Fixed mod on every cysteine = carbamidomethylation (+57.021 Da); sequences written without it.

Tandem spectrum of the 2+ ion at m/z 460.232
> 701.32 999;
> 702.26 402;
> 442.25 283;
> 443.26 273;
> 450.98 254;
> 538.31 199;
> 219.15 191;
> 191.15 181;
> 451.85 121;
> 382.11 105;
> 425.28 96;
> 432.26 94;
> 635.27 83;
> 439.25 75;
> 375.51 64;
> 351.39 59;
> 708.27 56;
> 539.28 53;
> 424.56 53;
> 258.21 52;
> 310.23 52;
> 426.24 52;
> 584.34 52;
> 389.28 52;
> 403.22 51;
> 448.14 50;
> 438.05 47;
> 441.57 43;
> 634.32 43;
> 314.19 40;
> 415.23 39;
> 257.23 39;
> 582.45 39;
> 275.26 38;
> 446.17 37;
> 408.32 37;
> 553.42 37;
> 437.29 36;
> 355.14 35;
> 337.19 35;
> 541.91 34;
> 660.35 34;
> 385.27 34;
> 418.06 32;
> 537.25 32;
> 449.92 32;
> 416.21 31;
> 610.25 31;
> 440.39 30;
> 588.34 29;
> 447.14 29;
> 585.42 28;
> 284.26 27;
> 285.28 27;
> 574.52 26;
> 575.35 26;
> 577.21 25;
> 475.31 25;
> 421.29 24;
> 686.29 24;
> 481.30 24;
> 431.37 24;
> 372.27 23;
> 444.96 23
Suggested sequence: AFYVEYK
Conf.: confident, 99%
Modifications: none; Theoretical neutral mass: 918.4487 Da; Cleavages seen: 4 of 6; Protein: Uncharacterized protein (CHLRE_06g307750v5, A8IMR9); Location: 278-284; Species: Chlamydomonas reinhardtii; Order taken from the database: A1-F2, Y6-K7
Peak annotations: 191.15: a2 | 219.15: b2 | 310.23: y2 | 382.11: b3 | 439.25: y3 | 440.39: y3 iso1 | 481.30: b4 | 538.31: y4 | 539.28: y4 iso1 | 610.25: b5 | 701.32: y5 | 702.26: y5 iso1

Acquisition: The sample under study is from Chlamydomonas reinhardtii. Experimental condition: run type: fraction series; material: whole cells; fraction: 50. The peptides result from digestion with trypsin. Frag. method: CID. Low-resolution MS/MS; allow 0.5 m/z on fragment masses.